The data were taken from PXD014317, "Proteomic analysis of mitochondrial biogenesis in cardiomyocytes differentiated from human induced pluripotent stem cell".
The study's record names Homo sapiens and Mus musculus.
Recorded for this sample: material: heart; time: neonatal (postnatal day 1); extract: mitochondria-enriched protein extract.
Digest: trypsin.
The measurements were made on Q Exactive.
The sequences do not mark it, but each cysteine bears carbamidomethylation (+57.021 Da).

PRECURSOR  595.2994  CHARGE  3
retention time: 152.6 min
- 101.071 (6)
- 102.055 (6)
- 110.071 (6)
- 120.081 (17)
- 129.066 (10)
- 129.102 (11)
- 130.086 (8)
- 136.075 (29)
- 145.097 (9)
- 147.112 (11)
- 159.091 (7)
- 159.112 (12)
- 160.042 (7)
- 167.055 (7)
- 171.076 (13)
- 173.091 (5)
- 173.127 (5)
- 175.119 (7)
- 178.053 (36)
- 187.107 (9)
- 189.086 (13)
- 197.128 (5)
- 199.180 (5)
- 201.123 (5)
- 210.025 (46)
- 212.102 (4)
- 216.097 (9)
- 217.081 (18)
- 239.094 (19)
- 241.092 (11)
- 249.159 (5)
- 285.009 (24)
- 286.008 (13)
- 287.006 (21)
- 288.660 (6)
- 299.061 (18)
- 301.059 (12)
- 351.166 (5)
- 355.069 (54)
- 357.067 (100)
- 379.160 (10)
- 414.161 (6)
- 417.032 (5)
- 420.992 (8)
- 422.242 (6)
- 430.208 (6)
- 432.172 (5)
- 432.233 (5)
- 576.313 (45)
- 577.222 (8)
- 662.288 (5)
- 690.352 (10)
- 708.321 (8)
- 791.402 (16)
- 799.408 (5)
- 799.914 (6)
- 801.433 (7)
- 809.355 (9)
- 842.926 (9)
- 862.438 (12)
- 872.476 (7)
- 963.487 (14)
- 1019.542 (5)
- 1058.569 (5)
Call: TDSGAYILTATNPGGFAK - 99%
Modifications: none
Share of listed intensity explained: 34%
Backbone bonds with an ion: 10 of 17
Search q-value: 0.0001
Protein: Titin (Ttn, A2ASS6)
Position in protein: 23316-23333
Organism: Mus musculus
Precursor neutral mass: 1782.876 Da
Ions assigned:
- 101.071 (6) n/a
- 102.055 (6) n/a
- 110.071 (6) n/a
- 120.081 (17) F immonium
- 129.066 (10) n/a
- 129.102 (11) y1-H2O
- 130.086 (8) y1-NH3
- 136.075 (29) Y immonium
- 145.097 (9) n/a
- 147.112 (11) y1
- 159.091 (7) n/a
- 159.112 (12) n/a
- 160.042 (7) n/a
- 167.055 (7) n/a
- 171.076 (13) n/a
- 173.091 (5) n/a
- 173.127 (5) n/a
- 175.119 (7) n/a
- 178.053 (36) n/a
- 187.107 (9) n/a
- 189.086 (13) a2
- 197.128 (5) n/a
- 199.180 (5) n/a
- 201.123 (5) y2-NH3
- 210.025 (46) n/a
- 212.102 (4) int. PGG
- 216.097 (9) int. SGA
- 217.081 (18) b2
- 239.094 (19) n/a
- 241.092 (11) n/a
- 249.159 (5) n/a
- 285.009 (24) n/a
- 286.008 (13) n/a
- 287.006 (21) n/a
- 288.660 (6) y6(2+)
- 299.061 (18) n/a
- 301.059 (12) n/a
- 351.166 (5) n/a
- 355.069 (54) n/a
- 357.067 (100) n/a
- 379.160 (10) int. SGAY
- 414.161 (6) b5-H2O
- 417.032 (5) n/a
- 420.992 (8) n/a
- 422.242 (6) y4
- 430.208 (6) int. PGGFA
- 432.172 (5) b5
- 432.233 (5) n/a
- 576.313 (45) y6
- 577.222 (8) b6-H2O
- 662.288 (5) n/a
- 690.352 (10) y7
- 708.321 (8) b7
- 791.402 (16) y8
- 799.408 (5) n/a
- 799.914 (6) n/a
- 801.433 (7) n/a
- 809.355 (9) n/a
- 842.926 (9) n/a
- 862.438 (12) y9
- 872.476 (7) n/a
- 963.487 (14) y10
- 1019.542 (5) n/a
- 1058.569 (5) y11-H2O